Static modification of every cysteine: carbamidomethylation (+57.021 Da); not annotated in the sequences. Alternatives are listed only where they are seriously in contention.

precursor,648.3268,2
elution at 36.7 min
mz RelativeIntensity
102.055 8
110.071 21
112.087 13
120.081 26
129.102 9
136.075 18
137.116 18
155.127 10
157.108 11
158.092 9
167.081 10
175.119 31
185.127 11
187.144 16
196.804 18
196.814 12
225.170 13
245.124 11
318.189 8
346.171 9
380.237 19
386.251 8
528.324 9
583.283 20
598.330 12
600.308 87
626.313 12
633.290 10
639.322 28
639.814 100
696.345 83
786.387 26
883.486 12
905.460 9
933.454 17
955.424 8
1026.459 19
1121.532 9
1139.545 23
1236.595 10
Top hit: RLASGDWFTSR 99%
PTMs: none; Formula: C57H86N18O17; Calculated mass: 1294.6418 Da; Mass error: -2.1 ppm; Matched intensity: 69%; Bond coverage: 7 of 10; Measured neutral mass: 1294.639 Da
Fragment annotation:
imm R-NH3	112.09
imm F	120.08
y1-H2O	157.11
y1-NH3	158.09
y1	175.12
int. LA	185.13
y2-NH3	245.12
y3-NH3	346.17
b6-NH3	583.28
b6	600.31
precursor-H2O^2+	639.32
precursor-NH3^2+	639.81
y5	696.35
b7	786.39
a8	905.46
b8	933.45
y8	955.42
y9	1026.46
b10	1121.53
y10	1139.55

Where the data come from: Organism: Homo sapiens. Sample conditions: strain: HEK293; material: cells; extract: total proteome; method: SILAC labelling; fraction: 01. The peptides result from digestion with trypsin. The experiment used HCD for fragmentation.